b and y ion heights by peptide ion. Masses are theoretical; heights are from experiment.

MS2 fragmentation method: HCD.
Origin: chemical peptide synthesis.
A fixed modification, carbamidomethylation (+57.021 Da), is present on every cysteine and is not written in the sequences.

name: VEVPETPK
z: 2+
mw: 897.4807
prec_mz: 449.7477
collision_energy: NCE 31
mz	I	Annotation
229.118	999	b2+
244.166	340	y2+
286.158	100	y5++
328.187	30	b3+
345.213	170	y3+
474.256	40	y4+
571.309	809	y5+
670.377	420	y6+
799.420	150	y7+

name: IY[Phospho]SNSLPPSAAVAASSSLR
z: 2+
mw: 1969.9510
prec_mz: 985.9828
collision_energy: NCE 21
mz	I	Annotation
357.121	40	b2+
549.299	30	y5+
558.196	10	b4+
607.330	80	y13++
620.336	10	y6+
645.228	60	b5+
691.373	40	y7+
758.312	360	b6+
807.926	10	y17++
855.365	10	b7+
861.479	30	y9+
1116.601	30	y12+
1213.654	999	y13+
1280.592	20	b12+
1326.738	30	y14+
1614.845	10	y17+

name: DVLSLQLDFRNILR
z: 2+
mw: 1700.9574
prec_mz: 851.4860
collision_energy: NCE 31
mz	I	Annotation
175.119	460	y1+
215.103	210	b2+
288.203	50	y2+
328.187	140	b3+
415.219	150	b4+
515.330	60	y4+
528.303	40	b5+
644.380	50	y10++
656.361	50	b6+
687.896	60	y11++
744.438	140	y12++
793.972	999	y13++
818.500	390	y6+
884.472	40	b8+
933.526	50	y7+
1174.669	50	y9+
1187.642	60	b10+
1527.853	130	b13+

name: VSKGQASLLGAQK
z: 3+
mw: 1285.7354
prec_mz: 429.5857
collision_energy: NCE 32
mz	I	Annotation
147.113	110	y1+
187.108	40	b2+
258.661	50	y5++
275.171	130	y2+
286.164	20	b6++
315.203	20	b3+
329.680	40	b7++
346.208	120	y3+
372.224	30	b4+
403.230	999	y4+
500.283	60	b5+
516.314	709	y5+
550.825	50	y11++
571.320	100	b6+
594.341	170	y12++
629.398	230	y6+
658.352	190	b7+
716.430	130	y7+
771.436	120	b8+
787.467	80	y8+
915.526	20	y9+
972.547	170	y10+

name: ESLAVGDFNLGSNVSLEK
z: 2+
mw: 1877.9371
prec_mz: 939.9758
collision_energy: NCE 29
mz	I	Annotation
147.113	100	y1+
217.082	70	b2+
276.155	110	y2+
330.166	340	b3+
389.239	70	y3+
401.203	490	b4+
476.271	280	y4+
500.271	100	b5+
575.340	120	y5+
672.320	50	b7+
689.383	100	y6+
739.878	40	y14++
776.415	150	y7+
833.436	579	y8+
946.520	250	y9+
1046.515	40	b10+
1060.563	230	y10+
1207.632	260	y11+
1322.659	160	y12+
1379.680	999	y13+
1478.749	310	y14+
1549.786	90	y15+

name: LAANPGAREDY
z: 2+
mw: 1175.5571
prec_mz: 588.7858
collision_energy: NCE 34
mz	I	Annotation
182.081	80	y1+
185.128	999	b2+
256.166	270	b3+
297.108	20	y2+
370.208	70	b4+
404.185	569	y7++
461.207	10	y8++
582.252	30	y4+
653.289	40	y5+
710.310	160	y6+
807.363	839	y7+
921.406	150	y8+
992.443	210	y9+
1063.480	90	y10+

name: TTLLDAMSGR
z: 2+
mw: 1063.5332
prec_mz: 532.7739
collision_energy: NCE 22
mz	I	Annotation
203.103	480	b2+
232.140	50	y2+
316.187	310	b3+
319.172	140	y3+
429.271	190	b4+
431.726	310	y8++
450.213	190	y4+
482.250	70	y9++
521.250	280	y5+
544.298	90	b5+
615.335	40	b6+
636.277	999	y6+
746.375	30	b7+
749.361	759	y7+
862.445	649	y8+
963.493	20	y9+

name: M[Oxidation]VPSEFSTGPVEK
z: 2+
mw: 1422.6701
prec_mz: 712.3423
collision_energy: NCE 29
mz	I	Annotation
147.113	20	y1+
247.111	200	b2+
276.155	30	y2+
344.164	10	b3+
472.277	60	y4+
529.298	100	y5+
589.290	450	y11++
630.346	90	y6+
717.378	120	y7+
864.446	130	y8+
993.489	90	y9+
1049.461	10	b10+
1080.521	160	y10+
1177.573	999	y11+
1276.642	10	y12+

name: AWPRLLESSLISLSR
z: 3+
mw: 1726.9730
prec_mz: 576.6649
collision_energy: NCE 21
mz	I	Annotation
258.124	300	b2+
262.151	40	y2+
288.179	40	y5++
344.721	20	y6++
369.227	10	b6++
375.235	70	y3+
433.748	40	b7++
462.267	350	y4+
477.264	20	b8++
520.780	60	b9++
575.351	390	y5+
577.322	260	b10++
609.359	30	y11++
633.864	60	b11++
677.380	30	b12++
688.435	80	y6+
735.936	999	y13++
737.446	20	b6+
775.467	30	y7+
862.499	40	y8+
866.488	30	b7+
953.520	20	b8+
991.542	20	y9+
1040.552	70	b9+
1153.636	90	b10+

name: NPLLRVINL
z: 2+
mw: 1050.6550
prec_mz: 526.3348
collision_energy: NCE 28
mz	I	Annotation
132.102	240	y1+
212.103	200	b2+
246.145	609	y2+
297.690	40	b5++
325.187	400	b3+
347.224	90	b6++
359.229	60	y3+
403.766	240	b7++
420.787	30	y7++
438.271	60	b4+
458.297	20	y4+
460.787	210	b8++
469.313	789	y8++
594.372	120	b5+
614.398	450	y5+
693.441	240	b6+
727.482	999	y6+
806.525	579	b7+
840.567	519	y7+
920.568	170	b8+
937.619	70	y8+

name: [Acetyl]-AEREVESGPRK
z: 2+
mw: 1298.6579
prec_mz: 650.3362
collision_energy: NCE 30
mz	I	Annotation
147.113	130	y1+
243.098	90	b2+
399.199	200	b3+
400.267	90	y3+
457.288	120	y4+
528.241	80	b4+
529.291	629	y9++
544.320	729	y5+
577.283	999	b10++
627.310	140	b5+
673.363	150	y6+
756.352	759	b6+
772.431	230	y7+
843.384	90	b7+
900.406	210	b8+
901.474	260	y8+
997.458	70	b9+